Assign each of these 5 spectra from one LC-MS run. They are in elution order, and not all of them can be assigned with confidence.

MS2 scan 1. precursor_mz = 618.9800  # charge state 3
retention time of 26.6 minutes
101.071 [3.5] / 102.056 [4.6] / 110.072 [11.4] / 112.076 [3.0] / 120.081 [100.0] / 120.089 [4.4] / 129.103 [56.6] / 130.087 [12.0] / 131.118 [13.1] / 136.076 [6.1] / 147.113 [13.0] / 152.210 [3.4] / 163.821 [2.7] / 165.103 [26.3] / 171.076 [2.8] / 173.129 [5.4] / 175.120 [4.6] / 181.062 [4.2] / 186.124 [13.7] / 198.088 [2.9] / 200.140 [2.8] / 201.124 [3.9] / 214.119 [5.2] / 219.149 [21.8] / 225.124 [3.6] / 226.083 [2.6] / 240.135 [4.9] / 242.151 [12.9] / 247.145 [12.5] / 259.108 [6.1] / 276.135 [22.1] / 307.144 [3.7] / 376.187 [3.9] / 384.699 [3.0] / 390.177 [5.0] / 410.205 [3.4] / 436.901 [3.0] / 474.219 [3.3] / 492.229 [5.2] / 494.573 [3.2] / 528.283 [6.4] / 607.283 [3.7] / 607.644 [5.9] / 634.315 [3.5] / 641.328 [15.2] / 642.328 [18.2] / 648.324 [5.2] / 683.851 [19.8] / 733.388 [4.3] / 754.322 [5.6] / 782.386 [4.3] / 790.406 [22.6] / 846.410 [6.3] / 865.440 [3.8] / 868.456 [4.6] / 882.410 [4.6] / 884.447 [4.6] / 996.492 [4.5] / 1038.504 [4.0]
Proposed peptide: FQNVAKEGVKFDESEK
How sure: 0.99
Mods: none
Formula: C82H127N21O28
Calculated mass: 1853.9159 Da
Labelled peaks:
imm Q	101.071
imm E	102.056
imm F	120.081
y1-18	129.103
y1-17	130.087
y1	147.113
int. NV-28	186.124
int. AK	200.140
int. NV	214.119
b2-17	259.108
b2	276.135
b3	390.177
y4-18	474.219
y4	492.229
y11^2	648.324
y12^2	683.851
y13^2	733.388
y6	754.322
b14^2	790.406
b15-17^2	846.410
y7	882.410
y9	1038.504

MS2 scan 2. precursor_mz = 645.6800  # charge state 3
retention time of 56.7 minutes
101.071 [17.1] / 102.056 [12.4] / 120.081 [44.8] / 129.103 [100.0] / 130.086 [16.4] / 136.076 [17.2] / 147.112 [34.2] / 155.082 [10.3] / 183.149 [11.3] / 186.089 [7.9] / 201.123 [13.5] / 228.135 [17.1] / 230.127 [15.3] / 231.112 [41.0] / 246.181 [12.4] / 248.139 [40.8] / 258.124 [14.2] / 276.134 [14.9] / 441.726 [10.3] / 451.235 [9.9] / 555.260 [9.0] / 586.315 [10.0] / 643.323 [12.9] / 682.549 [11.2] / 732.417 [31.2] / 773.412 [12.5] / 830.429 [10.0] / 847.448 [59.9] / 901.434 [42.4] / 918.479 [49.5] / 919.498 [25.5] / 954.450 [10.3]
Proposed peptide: QFVQSAKEVAN(+0.98)STANLVK
How sure: 0.80
Competing matches: QFVQSAKEVANSTAN(+0.98)LVK, 0.05
Positional isomers that this scan does not fully resolve.
Labelled peaks (top candidate):
a1	101.071
imm E	102.056
imm F	120.081
y1-18	129.103
y1-17	130.086
y1	147.112
int. VQ	228.135
y2	246.181
a2	248.139
b2-18	258.124
b2	276.134
y9-17^2	451.235
b6-18	643.323
y7	732.417
y8-17	830.429
y8	847.448
b8-17	901.434

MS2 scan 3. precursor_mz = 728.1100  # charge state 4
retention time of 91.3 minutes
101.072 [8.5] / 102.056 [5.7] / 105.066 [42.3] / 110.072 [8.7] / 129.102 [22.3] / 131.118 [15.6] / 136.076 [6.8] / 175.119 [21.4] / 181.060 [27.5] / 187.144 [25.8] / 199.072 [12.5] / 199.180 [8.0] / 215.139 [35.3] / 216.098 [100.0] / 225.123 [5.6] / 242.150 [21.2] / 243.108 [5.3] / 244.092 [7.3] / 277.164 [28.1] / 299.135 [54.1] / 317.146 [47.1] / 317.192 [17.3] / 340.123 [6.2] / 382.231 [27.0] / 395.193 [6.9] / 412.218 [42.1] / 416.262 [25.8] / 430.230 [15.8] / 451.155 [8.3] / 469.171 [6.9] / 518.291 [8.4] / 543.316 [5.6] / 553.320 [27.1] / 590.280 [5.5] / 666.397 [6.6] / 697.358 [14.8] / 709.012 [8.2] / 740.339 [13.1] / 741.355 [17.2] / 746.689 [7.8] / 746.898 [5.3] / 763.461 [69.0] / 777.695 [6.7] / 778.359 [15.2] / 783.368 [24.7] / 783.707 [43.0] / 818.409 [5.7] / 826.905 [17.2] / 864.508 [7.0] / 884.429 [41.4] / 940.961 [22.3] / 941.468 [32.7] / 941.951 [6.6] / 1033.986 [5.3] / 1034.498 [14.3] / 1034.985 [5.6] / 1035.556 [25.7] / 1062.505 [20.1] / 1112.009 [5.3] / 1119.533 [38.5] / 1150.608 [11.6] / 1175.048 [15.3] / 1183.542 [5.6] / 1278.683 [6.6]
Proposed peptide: SQTLIQNGGEIDC(+57.02)VDKDGNTPLHVAAR at M+1
How sure: 0.85
Competing matches: none of these, 0.15
Mods: carbamidomethylation on C13
Formula: C120H198N38O44S
Calculated mass: 2907.4145 Da
Labelled peaks:
imm Q	101.072
imm E	102.056
imm H	110.072
y1	175.119
int. TL-28	187.144
b2-17	199.072
int. TL	215.139
b2	216.098
int. IQ	242.150
int. QN	243.108
int. GGE	244.092
y5^2	277.164
b3-18	299.135
b3	317.146
y3	317.192
y7^2	382.231
b4-18	412.218
y4	416.262
b4	430.230
y10^2	518.291
b5	543.316
y5	553.320
y6	666.397
y13^2	697.358
y21^3	746.689
y14^2	746.898
y7	763.461
y15-17^2	818.409
y15^2	826.905
y8	864.508
y16^2	884.429
y17^2	940.961
y17^2 iso1	941.468
y19^2	1033.986
y10	1035.556
y20^2	1062.505
y21^2	1119.533
y11	1150.608
y22-17^2	1175.048
y22^2	1183.542
y12	1278.683

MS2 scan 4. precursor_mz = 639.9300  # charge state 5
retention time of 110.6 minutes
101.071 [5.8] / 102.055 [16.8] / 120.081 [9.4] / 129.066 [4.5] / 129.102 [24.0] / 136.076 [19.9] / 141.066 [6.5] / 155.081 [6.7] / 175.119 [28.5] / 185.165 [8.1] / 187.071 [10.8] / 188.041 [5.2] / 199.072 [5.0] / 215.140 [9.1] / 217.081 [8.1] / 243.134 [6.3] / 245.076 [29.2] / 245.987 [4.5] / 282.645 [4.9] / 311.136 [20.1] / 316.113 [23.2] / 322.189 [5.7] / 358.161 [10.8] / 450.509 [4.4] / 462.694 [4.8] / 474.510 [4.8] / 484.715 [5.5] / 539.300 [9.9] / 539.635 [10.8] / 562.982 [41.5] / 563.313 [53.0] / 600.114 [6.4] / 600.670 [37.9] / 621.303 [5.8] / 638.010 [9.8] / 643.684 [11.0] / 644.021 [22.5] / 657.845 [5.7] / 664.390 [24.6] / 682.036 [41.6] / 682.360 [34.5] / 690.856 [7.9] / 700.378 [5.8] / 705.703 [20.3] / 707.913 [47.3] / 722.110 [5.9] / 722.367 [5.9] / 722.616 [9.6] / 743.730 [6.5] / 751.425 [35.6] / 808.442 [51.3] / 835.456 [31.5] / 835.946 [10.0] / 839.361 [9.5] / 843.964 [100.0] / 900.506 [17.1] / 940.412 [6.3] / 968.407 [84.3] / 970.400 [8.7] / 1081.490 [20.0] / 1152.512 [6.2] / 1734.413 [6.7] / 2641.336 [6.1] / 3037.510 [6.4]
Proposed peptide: (-17.03)-QAQQERDELADEIANSSGKGALALEEKRR
How sure: 0.90
Mods: cyclisation to pyroglutamate on the N-terminus
Formula: C131H219N43O50
Calculated mass: 3194.5916 Da
Labelled peaks:
imm Q	101.071
imm E	102.055
int. GA	129.066
a2	155.081
y1	175.119
int. AD	187.071
int. EL-28	215.140
int. DE-28	217.081
int. EL	243.134
int. DE	245.076
b3	311.136
int. ADE	316.113
int. DEL	358.161
b8^2	484.715
y15^3	539.300
y15^3 iso1	539.635
y16^3	562.982
y10-17^2	563.313
y17^3	600.670
y18^3	643.684
y18^3 iso1	644.021
y12^2	664.390
y19^3	682.036
y5-17	700.378
y20^3	705.703
y13^2	707.913
y14^2	751.425
y15^2	808.442
y16-17^2	835.456
b7	839.361
y16^2	843.964
y17^2	900.506
a8	940.412
b8	968.407
b9	1081.490
b10	1152.512

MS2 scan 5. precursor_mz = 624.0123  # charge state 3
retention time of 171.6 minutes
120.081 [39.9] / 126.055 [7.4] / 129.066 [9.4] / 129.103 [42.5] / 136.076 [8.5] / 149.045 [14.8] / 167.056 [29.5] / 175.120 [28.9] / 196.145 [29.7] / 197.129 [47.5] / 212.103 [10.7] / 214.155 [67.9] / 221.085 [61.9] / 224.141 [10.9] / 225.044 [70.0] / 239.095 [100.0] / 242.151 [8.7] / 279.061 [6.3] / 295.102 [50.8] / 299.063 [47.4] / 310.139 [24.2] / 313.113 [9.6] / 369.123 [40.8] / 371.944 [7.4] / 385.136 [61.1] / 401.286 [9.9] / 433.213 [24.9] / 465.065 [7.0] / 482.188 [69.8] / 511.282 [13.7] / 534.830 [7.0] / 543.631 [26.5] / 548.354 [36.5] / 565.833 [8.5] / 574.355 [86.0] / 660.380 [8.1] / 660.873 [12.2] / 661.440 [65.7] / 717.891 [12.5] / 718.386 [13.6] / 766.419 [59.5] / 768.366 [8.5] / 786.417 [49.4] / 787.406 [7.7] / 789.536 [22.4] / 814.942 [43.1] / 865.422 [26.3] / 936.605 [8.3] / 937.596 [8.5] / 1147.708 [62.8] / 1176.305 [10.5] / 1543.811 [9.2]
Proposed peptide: QLPPN(+0.98)GDPNFKLFIIR
How sure: 0.99
Mods: deamidation on N5
Formula: C88H136N22O23
Calculated mass: 1869.0149 Da
Labelled peaks:
imm F	120.081
y1	175.120
a2	214.155
b2-18	224.141
b2	242.151
int. PPN(+0.98)	310.139
int. PN(+0.98)GD	385.136
y3	401.286
int. PPN(+0.98)GD	482.188
y13^3	511.282
y14^3	543.631
y4	548.354
y9-17^2	565.833
y9^2	574.355
y11^2	660.380
y5	661.440
y12^2	717.891
y12^2 iso1	718.386
y13^2	766.419
y6	789.536
y14^2	814.942
y7	936.605
y9	1147.708

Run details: The specimen is from Homo sapiens. Sample details: material: peripheral blood mononuclear cells; treatment: inflammatory stimulation plus dexamethasone; extract: cytoplasmic proteins. The digesting enzyme was trypsin. Peptide fragmentation: HCD.